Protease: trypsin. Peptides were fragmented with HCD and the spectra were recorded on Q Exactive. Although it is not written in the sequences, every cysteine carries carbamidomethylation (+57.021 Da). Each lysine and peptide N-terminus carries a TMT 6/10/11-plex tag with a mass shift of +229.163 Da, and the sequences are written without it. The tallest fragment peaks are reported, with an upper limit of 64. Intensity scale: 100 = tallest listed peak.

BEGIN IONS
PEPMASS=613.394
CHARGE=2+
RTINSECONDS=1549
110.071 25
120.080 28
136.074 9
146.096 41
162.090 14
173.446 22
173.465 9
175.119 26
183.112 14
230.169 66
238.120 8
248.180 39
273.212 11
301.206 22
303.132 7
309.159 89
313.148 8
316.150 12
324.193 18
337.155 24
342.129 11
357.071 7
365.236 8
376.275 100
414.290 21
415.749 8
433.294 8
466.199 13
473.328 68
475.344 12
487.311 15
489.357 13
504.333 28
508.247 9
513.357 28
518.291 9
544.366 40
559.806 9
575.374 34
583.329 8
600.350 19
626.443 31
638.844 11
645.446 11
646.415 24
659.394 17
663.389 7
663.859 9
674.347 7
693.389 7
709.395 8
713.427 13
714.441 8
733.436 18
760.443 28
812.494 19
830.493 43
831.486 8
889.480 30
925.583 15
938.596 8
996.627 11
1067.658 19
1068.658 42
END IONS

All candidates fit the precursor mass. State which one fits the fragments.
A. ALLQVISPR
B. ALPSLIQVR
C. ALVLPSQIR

ALVLPSQIR, option C.

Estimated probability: 0.99
Matched peaks:
y(1)	175.119
intact tag	230.169
a(1)	273.212
b(1)	301.206
b(2)	414.290
b(3)	513.357
y(5)-NH3	583.329
y(5)	600.350
b(4)	626.443
y(6)	713.427
y(7)	812.494
y(8)	925.583
b(7)	938.596